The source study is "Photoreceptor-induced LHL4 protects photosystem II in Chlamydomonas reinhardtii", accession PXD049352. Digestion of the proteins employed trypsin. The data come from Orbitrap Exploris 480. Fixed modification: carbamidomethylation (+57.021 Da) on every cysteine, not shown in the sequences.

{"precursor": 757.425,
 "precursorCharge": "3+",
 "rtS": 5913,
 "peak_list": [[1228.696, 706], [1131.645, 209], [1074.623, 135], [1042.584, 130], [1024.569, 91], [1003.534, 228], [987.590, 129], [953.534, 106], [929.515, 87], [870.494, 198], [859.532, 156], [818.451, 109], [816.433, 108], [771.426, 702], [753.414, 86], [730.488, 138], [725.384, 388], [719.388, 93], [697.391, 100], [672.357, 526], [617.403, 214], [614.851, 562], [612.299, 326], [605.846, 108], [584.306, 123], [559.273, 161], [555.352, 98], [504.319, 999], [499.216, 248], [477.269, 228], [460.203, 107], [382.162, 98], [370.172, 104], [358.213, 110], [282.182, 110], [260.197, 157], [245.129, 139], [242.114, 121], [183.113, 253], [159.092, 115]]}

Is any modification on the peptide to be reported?
No reportable modification.

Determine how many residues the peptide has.
The peptide has 22 residues.

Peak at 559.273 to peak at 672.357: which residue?
The separation is 113.084, consistent with leucine or isoleucine (L/I) at residue mass 113.084.

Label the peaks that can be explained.
242.114,int. PGS
245.129,int. PF
260.197,y2
358.213,int. IPF
370.172,int. PGSGA
460.203,b4
477.269,b9-H2O++
499.216,int. PGSGAE
504.319,y4
559.273,b5
605.846,y12-H2O++
614.851,y12++
617.403,y5
672.357,b6
730.488,y6
753.414,b7-H2O
771.426,b7
859.532,y7
870.494,b8
953.534,b9-H2O
987.590,y9
1024.569,b10-H2O
1042.584,b10
1074.623,y10
1131.645,y11
1228.696,y12

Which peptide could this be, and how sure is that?
DTKDVLVVTAPGSGAEIIPFLK
Certainty: 0.99
Competing matches: none close